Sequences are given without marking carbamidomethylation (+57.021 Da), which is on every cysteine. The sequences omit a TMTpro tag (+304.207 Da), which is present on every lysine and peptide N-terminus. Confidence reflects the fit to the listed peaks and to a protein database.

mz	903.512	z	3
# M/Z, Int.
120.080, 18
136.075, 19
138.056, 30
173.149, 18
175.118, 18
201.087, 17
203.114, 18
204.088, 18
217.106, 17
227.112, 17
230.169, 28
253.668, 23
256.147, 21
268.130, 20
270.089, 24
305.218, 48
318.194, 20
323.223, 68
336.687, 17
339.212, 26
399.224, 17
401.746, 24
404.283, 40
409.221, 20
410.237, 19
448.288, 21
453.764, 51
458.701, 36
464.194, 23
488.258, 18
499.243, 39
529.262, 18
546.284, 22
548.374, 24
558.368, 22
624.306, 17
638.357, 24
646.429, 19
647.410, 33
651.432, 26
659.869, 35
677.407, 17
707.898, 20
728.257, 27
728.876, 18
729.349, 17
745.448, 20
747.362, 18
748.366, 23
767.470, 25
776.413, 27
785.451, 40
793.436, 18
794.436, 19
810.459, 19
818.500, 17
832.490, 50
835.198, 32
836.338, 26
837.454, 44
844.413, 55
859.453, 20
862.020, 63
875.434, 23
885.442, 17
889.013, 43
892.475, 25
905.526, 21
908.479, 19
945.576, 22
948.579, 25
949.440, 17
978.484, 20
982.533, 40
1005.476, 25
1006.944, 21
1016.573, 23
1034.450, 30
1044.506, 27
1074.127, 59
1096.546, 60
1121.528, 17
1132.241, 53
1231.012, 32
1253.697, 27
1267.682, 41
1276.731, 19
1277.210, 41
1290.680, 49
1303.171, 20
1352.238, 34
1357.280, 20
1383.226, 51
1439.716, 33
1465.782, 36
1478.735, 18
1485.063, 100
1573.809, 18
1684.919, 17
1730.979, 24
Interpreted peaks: 175.118 = y1 +R, 747.362 = y6, 844.413 = y7 +P, 1276.731 = y8 +K, 982.533 = y14²⁺, 404.283 = b1 +V, 745.448 = b4 +NNL, 832.490 = b5 +S, 945.576 = b6 +L, 729.349 = y6-H2O
Candidate: VNNLSLCLTLKPEENLSR [0.90]
Modified residues: only the fixed ones
Calculated monoisotopic mass: 2707.5188 Da
Explained intensity: 11%
Protein: Microtubule-actin cross-linking factor 1, isoforms 1/2/3/4/5 (MACF1, Q9UPN3)
Position in protein: 3079-3096
Taxon: Homo sapiens
Neutral mass: 2707.514 Da
Residues the ladder does not order: N2-L4, C7-L10, E13-S17

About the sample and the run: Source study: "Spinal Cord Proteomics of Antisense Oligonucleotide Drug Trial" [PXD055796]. Source organism: Homo sapiens. Conditions of this sample: run type: fraction series; material: spinal cord tissue; extract: high-pH reversed-phase peptide fraction; fraction: 24. The protease here was trypsin. MS instrument: Orbitrap Astral | fragmentation: HCD.